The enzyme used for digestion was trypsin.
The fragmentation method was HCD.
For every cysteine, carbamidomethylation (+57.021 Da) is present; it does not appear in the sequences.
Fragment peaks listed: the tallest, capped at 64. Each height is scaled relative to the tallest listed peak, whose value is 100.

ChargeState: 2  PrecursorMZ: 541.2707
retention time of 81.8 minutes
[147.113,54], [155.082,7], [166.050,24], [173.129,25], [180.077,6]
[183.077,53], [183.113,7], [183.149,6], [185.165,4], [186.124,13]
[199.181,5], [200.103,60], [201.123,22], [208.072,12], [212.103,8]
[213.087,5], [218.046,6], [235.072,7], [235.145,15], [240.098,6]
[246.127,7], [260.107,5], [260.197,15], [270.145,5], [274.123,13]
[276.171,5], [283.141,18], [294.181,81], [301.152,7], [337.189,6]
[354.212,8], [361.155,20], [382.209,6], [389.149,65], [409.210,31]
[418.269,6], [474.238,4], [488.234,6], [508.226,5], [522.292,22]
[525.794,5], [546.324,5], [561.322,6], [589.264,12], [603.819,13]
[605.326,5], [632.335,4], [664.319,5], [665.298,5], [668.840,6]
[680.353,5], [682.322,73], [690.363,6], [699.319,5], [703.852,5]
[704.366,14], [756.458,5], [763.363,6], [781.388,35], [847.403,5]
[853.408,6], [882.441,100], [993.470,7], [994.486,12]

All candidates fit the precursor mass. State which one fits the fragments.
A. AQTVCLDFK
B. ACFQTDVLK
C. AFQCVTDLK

A, sequence AQTVCLDFK. Matched fragment ions of the b and y series: 9 for A, 2 for B and 2 for C.

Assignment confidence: 99%
Peak identities:
m/z 147.113: y1
m/z 173.129: internal TV-CO
m/z 183.077: b2-NH3
m/z 183.113: internal TV-H2O
m/z 200.103: b2
m/z 201.123: internal TV
m/z 246.127: internal CL-CO
m/z 260.107: internal VC
m/z 274.123: internal CL
m/z 276.171: y2-H2O
m/z 283.141: b3-H2O
m/z 294.181: y2
m/z 301.152: b3
m/z 361.155: internal TVC
m/z 382.209: b4-H2O
m/z 389.149: internal CLD
m/z 409.210: y3
m/z 474.238: internal TVCL
m/z 522.292: y4
m/z 664.319: y5-H2O
m/z 665.298: y5-NH3
m/z 682.322: y5
m/z 781.388: y6
m/z 882.441: y7
m/z 993.470: y8-NH3